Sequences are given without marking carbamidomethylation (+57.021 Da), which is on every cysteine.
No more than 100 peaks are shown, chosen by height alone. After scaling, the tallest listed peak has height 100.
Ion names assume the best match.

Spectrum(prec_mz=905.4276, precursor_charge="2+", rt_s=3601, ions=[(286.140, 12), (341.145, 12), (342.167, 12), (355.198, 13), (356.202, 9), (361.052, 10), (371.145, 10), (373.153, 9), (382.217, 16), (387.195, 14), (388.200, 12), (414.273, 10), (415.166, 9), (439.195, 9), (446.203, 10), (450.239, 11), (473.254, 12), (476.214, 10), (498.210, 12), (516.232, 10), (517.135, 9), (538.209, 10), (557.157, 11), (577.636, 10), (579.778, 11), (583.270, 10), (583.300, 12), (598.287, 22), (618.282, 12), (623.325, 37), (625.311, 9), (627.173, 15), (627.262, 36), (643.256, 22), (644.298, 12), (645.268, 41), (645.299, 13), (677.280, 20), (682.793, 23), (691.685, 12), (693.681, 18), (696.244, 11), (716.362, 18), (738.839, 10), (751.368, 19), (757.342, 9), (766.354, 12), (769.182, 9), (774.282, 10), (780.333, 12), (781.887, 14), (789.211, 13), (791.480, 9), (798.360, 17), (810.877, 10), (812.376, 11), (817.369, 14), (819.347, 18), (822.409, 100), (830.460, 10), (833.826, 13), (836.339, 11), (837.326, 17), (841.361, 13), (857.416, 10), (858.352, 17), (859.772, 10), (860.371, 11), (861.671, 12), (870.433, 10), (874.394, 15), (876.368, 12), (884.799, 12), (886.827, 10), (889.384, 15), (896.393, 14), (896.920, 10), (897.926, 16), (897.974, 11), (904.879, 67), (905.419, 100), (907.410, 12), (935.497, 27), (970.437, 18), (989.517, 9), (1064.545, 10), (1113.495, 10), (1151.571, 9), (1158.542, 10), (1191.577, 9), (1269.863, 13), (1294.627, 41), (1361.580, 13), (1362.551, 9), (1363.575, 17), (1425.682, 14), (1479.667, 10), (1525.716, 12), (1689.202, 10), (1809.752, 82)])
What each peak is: 623.33 -> y5, 751.37 -> y6, 822.41 -> y7, 935.50 -> y8, 1064.55 -> y9, 583.30 -> y10^2+, 1294.63 -> y11, 286.14 -> b3, 387.20 -> b4, 516.23 -> b5, 645.27 -> b6, 1479.67 -> b13, 498.21 -> b5-H2O, 627.26 -> b6-H2O, 970.44 -> b9-H2O, 896.92 -> parent-NH3^2+
Peptide candidates:
- VDATEETELAQEYGVR (confidence 0.99)
Molecular formula: C76H120N20O31
Error: -1.2 ppm
Precursor neutral mass: 1808.841 Da

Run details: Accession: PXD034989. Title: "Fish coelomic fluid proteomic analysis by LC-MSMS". Proteins were cut into peptides with trypsin. Which instrument? timsTOF Pro.